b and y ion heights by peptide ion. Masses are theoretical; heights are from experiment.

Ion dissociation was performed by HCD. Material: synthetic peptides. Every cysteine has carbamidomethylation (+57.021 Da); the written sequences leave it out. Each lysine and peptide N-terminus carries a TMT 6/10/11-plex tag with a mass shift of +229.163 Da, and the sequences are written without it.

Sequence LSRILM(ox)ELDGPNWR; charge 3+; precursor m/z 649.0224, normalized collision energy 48
175.119, 529 = y1; 286.651, 20 = y4^2; 293.697, 390 = b3^2; 343.254, 250 = b1; 350.239, 60 = b4^2
361.198, 130 = y2; 406.781, 50 = b5^2; 430.286, 130 = b2; 475.241, 40 = y3; 480.299, 10 = b6^2
544.820, 30 = b7^2; 572.294, 70 = y4; 586.387, 30 = b3; 629.315, 999 = y5; 658.876, 20 = b9^2
744.342, 70 = y6; 857.426, 40 = y7; 986.469, 30 = y8

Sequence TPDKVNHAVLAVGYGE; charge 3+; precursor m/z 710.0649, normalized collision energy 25
148.060, 125 = y1; 205.082, 395 = y2; 368.145, 250 = y3; 425.167, 250 = y4; 500.316, 21 = b5^2
524.235, 291 = y5; 543.298, 62 = b3; 557.337, 42 = b6^2; 595.272, 167 = y6; 625.867, 167 = b7^2
661.385, 999 = b8^2; 708.356, 104 = y7; 710.919, 791 = b9^2; 767.461, 687 = b10^2; 802.980, 999 = b11^2
807.425, 21 = y8; 852.514, 750 = b12^2; 881.025, 729 = b13^2; 962.556, 146 = b14^2; 991.067, 62 = b15^2

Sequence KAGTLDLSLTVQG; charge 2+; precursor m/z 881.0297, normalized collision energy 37
204.098, 70 = y2; 303.166, 20 = y3; 522.826, 999 = b6^2; 579.368, 320 = b7^2; 587.428, 110 = b1
622.884, 599 = b8^2; 658.465, 30 = b2; 679.426, 100 = b9^2; 715.487, 20 = b3; 729.950, 70 = b10^2
816.534, 30 = b4; 929.618, 20 = b5; 1044.645, 140 = b6; 1157.729, 40 = b7; 1244.761, 60 = b8
1357.846, 20 = b9

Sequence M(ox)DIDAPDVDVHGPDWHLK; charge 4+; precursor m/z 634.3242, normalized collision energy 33
313.713, 350 = y3^2; 376.276, 579 = y1; 377.206, 40 = b1; 406.753, 829 = y4^2; 406.891, 290 = y8^3
439.914, 150 = y9^3; 464.266, 10 = y5^2; 478.256, 60 = y10^3; 489.360, 869 = y2; 492.233, 170 = b2
511.279, 230 = y11^3; 512.792, 160 = y6^2; 541.303, 809 = y7^2; 549.621, 30 = y12^3; 581.972, 619 = y13^3
605.317, 120 = b3; 605.651, 140 = y14^3; 609.833, 999 = y8^2; 626.419, 160 = y3; 643.993, 10 = y15^3
659.367, 240 = y9^2; 682.646, 20 = b16^3; 716.880, 340 = y10^2; 720.344, 569 = b4; 755.856, 40 = b12^2
766.415, 140 = y11^2; 791.381, 549 = b5; 812.498, 70 = y4; 823.928, 170 = y12^2; 861.896, 230 = b14^2
872.454, 270 = y13^2; 907.973, 20 = y14^2; 954.935, 40 = b15^2; 965.486, 30 = y15^2; 1003.460, 160 = b7
1024.578, 40 = y6; 1081.599, 70 = y7; 1102.529, 20 = b8; 1217.556, 80 = b9; 1316.624, 40 = b10

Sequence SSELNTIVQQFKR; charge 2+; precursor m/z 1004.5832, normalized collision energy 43
175.119, 480 = y1; 317.202, 490 = b1; 404.234, 410 = b2; 532.377, 100 = y2; 533.277, 999 = b3
646.361, 320 = b4; 679.445, 130 = y3; 760.404, 490 = b5; 807.504, 60 = y4; 861.452, 360 = b6
917.527, 60 = b12^2; 935.562, 90 = y5; 974.536, 210 = b7; 1034.631, 120 = y6; 1073.604, 110 = b8
1248.763, 50 = y8

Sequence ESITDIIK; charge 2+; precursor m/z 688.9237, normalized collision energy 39
359.213, 400 = b1; 376.276, 470 = y1; 446.245, 450 = b2; 489.360, 240 = y2; 559.329, 170 = b3
602.444, 260 = y3; 660.377, 90 = b4; 717.471, 90 = y4; 775.404, 999 = b5; 818.518, 120 = y5
888.488, 180 = b6; 931.603, 30 = y6; 1001.572, 70 = b7; 1018.635, 70 = y7

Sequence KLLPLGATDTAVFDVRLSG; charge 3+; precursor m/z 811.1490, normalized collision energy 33
276.155, 10 = y3; 294.218, 50 = b1^2; 350.760, 260 = b2^2; 407.302, 999 = b3^2; 432.257, 30 = y4
455.828, 80 = b4^2; 512.370, 310 = b5^2; 531.325, 769 = y5; 540.881, 260 = b6^2; 576.399, 280 = b7^2
587.428, 60 = b1; 626.923, 170 = b8^2; 646.352, 80 = y6; 684.437, 420 = b9^2; 700.512, 90 = b2
734.961, 250 = b10^2; 770.479, 270 = b11^2; 793.420, 210 = y7; 809.925, 50 = y16^2; 813.596, 270 = b3
820.013, 180 = b12^2; 892.489, 150 = y8; 951.061, 220 = b14^2; 963.526, 140 = y9; 1023.733, 30 = b5
1064.573, 160 = y10; 1080.755, 20 = b6; 1151.792, 20 = b7; 1179.600, 110 = y11; 1280.648, 100 = y12
1351.685, 50 = y13; 1408.707, 100 = y14; 1618.844, 110 = y16

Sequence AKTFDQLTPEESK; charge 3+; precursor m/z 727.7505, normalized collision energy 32
301.207, 10 = b1; 329.736, 20 = b2^2; 376.276, 70 = y1; 380.260, 30 = b3^2; 409.727, 340 = y5^2
453.794, 50 = b4^2; 460.250, 100 = y6^2; 463.308, 180 = y2; 511.308, 909 = b5^2; 575.337, 569 = b6^2
592.350, 190 = y3; 631.879, 639 = b7^2; 658.465, 10 = b2; 682.403, 999 = b8^2; 721.393, 130 = y4
730.929, 10 = b9^2; 795.451, 50 = b10^2; 818.446, 899 = y5; 859.972, 30 = b11^2; 919.493, 160 = y6
941.022, 10 = y12^2; 1021.608, 50 = b5; 1032.578, 40 = y7; 1149.667, 30 = b6; 1160.636, 50 = y8
1262.751, 30 = b7; 1363.799, 30 = b8